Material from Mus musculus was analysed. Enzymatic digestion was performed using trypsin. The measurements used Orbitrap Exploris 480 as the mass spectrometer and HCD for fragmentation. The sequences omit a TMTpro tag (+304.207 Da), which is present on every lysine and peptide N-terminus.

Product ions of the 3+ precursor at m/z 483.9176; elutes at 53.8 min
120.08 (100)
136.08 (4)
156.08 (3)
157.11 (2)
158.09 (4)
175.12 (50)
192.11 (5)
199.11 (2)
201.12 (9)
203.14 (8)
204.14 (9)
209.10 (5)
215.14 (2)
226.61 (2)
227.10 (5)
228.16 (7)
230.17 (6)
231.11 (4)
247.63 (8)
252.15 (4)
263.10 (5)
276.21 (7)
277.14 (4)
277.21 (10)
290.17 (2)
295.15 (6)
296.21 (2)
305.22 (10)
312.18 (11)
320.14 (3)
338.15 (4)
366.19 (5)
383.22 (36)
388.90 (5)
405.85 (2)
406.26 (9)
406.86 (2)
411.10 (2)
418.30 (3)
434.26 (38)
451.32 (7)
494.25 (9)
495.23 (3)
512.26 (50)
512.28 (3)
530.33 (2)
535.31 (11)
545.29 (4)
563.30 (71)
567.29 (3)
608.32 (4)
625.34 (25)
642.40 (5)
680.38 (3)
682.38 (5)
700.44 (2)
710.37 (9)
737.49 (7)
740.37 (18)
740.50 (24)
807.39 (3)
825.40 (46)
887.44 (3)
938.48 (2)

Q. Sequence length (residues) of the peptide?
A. It contains 9 residues.

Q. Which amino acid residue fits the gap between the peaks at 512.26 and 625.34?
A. Spacing 113.08 -> leucine or isoleucine (L/I), residue mass 113.08.

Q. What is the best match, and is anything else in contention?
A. EEFDLEAHR - 99%

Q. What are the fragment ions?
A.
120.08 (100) Imm-F
136.08 (4) ?
156.08 (3) ?
157.11 (2) y1-H2O
158.09 (4) y1-NH3
175.12 (50) y1
192.11 (5) y3 2+
199.11 (2) ?
201.12 (9) ?
203.14 (8) ?
204.14 (9) ?
209.10 (5) int(AH)
215.14 (2) ?
226.61 (2) ?
227.10 (5) ?
228.16 (7) ?
230.17 (6) ?
231.11 (4) ?
247.63 (8) y4-H2O 2+
252.15 (4) ?
263.10 (5) int(FD)
276.21 (7) ?
277.14 (4) ?
277.21 (10) ?
290.17 (2) ?
295.15 (6) y2-NH3
296.21 (2) ?
305.22 (10) tag ion
312.18 (11) y2
320.14 (3) int(EAH-H2O)
338.15 (4) int(EAH)
366.19 (5) y3-NH3
383.22 (36) y3
388.90 (5) ?
405.85 (2) ?
406.26 (9) a1
406.86 (2) ?
411.10 (2) ?
418.30 (3) ?
434.26 (38) b1
451.32 (7) ?
494.25 (9) y4-H2O
495.23 (3) y4-NH3
512.26 (50) y4
512.28 (3) ?
530.33 (2) ?
535.31 (11) a2
545.29 (4) b2-H2O
563.30 (71) b2
567.29 (3) ?
608.32 (4) y5-NH3
625.34 (25) y5
642.40 (5) ?
680.38 (3) ?
682.38 (5) a3
700.44 (2) ?
710.37 (9) b3
737.49 (7) ?
740.37 (18) y6
740.50 (24) ?
807.39 (3) b4-H2O
825.40 (46) b4
887.44 (3) y7
938.48 (2) b5